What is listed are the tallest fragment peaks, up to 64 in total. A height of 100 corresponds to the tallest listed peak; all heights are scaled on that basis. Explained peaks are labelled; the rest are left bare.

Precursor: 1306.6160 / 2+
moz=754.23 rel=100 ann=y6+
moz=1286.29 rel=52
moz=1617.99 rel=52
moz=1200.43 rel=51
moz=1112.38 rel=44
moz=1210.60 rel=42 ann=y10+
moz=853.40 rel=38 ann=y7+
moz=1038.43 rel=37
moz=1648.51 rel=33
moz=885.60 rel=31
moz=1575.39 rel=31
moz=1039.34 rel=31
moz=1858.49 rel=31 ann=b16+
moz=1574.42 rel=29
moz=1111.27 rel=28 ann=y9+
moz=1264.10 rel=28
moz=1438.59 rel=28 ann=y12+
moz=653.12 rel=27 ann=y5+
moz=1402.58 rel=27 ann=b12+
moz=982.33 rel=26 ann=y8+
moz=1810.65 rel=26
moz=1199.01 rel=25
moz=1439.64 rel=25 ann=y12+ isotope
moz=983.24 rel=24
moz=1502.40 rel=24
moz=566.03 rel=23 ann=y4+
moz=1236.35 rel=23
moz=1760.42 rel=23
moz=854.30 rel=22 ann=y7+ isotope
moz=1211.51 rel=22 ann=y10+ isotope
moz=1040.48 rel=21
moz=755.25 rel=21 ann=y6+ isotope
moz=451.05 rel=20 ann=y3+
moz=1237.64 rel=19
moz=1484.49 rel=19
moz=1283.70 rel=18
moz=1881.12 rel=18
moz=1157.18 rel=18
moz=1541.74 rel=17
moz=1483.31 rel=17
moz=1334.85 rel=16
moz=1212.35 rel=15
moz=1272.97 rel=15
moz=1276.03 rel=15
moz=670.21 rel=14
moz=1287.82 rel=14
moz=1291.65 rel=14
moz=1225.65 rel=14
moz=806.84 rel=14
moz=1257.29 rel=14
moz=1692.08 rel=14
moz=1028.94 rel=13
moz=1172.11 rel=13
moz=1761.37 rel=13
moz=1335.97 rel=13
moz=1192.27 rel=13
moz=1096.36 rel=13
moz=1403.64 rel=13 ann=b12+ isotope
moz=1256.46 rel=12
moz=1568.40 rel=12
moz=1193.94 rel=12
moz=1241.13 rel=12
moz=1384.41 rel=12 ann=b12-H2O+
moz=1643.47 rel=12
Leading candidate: ESWLTGEEIEDIVEEVTSDYIR, probability 90%
Modified residues: none
Calculated mass: 2611.2177 Da
Mass error: -0.1 ppm
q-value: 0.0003
Measured neutral mass: 2611.217 Da
Order not fixed by the main ion series: E1-E10, D11-I12, Y20-R22

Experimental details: Sample conditions: material: liver. Protease: trypsin. Ions fragmented via CID. Fragment m/z values are accurate only to about 0.5.